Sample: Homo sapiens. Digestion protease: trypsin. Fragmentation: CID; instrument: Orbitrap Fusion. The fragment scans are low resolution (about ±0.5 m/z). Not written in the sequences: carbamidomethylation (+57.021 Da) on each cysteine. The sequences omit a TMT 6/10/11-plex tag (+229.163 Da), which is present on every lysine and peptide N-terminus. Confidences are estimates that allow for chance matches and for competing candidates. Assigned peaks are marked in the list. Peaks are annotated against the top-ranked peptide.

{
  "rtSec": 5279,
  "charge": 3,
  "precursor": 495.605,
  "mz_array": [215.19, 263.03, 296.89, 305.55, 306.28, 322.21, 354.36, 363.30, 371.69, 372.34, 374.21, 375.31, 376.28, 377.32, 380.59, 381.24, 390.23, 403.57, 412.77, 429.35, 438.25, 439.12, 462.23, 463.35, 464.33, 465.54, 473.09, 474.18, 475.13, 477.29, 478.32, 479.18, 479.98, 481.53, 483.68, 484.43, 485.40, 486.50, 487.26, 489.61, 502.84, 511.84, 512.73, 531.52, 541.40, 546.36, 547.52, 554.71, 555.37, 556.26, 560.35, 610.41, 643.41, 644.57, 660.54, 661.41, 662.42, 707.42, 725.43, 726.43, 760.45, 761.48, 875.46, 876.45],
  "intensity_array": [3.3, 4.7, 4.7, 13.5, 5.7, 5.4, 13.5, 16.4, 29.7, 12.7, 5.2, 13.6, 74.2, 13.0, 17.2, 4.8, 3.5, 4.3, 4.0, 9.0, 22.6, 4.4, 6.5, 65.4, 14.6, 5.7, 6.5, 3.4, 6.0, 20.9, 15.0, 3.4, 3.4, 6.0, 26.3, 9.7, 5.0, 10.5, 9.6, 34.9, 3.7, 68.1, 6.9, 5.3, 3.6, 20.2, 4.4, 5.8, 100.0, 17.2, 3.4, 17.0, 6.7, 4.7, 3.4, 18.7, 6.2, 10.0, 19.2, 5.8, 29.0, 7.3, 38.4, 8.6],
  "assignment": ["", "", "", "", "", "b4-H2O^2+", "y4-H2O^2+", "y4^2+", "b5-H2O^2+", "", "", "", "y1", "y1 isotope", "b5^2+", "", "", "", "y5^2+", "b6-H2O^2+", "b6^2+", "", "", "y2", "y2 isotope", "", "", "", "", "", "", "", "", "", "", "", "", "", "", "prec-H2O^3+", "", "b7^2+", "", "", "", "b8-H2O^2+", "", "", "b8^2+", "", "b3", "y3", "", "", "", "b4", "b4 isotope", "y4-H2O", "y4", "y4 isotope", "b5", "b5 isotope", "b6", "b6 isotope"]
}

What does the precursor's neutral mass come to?
1483.793 Da, obtained as 3 × (m/z − 1.00728).

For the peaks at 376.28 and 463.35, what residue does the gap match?
The observed gap, 87.07, agrees with the residue mass of serine (S), 87.03.

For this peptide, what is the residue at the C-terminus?
K, lysine.

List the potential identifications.
1) ENSTVDFSK (confidence 99%)

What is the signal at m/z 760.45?
The peak at m/z 760.45 belongs to b5, i.e. the first 5 residues (ENSTV), charge 1+.

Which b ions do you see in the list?
b3, b4, b5, b6, b7 and b8.

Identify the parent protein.
Sodium-driven chloride bicarbonate exchanger (SLC4A10, Q6U841), residues 278 to 286; the same sequence is also encoded elsewhere (other genes: 1).